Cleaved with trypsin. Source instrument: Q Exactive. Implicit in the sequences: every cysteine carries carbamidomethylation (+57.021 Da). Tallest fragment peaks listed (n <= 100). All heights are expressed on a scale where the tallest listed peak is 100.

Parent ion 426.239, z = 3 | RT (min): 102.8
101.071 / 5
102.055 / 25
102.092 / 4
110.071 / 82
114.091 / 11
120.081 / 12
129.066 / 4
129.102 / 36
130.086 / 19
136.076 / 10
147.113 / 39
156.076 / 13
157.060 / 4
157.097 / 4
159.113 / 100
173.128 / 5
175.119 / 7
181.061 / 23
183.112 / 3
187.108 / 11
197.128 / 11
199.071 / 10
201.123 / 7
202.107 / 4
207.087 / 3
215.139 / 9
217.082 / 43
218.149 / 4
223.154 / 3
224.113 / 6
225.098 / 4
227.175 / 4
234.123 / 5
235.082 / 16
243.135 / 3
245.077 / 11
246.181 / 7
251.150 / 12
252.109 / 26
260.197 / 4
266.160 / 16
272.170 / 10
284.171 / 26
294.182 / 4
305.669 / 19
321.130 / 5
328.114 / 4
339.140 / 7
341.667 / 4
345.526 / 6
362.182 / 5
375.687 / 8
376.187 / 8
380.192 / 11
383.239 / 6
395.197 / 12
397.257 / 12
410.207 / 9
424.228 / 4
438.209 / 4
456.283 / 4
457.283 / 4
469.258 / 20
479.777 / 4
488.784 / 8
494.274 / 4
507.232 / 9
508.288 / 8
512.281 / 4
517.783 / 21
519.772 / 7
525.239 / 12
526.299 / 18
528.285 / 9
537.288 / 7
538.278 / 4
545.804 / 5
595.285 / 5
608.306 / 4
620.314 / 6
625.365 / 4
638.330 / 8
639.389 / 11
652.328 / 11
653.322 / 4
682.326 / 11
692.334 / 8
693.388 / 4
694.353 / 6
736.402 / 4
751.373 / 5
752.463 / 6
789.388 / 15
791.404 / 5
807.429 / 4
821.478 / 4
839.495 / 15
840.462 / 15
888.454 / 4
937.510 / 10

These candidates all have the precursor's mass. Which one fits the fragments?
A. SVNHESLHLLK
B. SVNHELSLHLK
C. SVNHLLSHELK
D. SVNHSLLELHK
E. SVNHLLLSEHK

The answer is D. Match counts for b and y ions: 7 for A, 8 for B, 9 for C, 13 for D and 7 for E.

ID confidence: firm
Assignments:
- y1, 147.113
- y2, 284.171
- y3, 397.257
- y4, 526.299
- y5, 639.389
- y6, 752.463
- y7, 839.495
- y8++, 488.784
- y9++, 545.804
- b2, 187.108
- b4, 438.209
- b5, 525.239
- b6, 638.330
- y1-H2O, 129.102
- y1-NH3, 130.086
- y2-H2O, 266.160
- y4-H2O, 508.288
- y7-H2O, 821.478
- y8-H2O++, 479.777
- y9-NH3++, 537.288
- b5-H2O, 507.232
- b6-H2O, 620.314
- a2, 159.113
- int. NHS-H2O, 321.130
- int. NHS, 339.140
- int. ELH-H2O, 362.182
- int. ELH, 380.192
- imm. E, 102.055
- imm. H, 110.071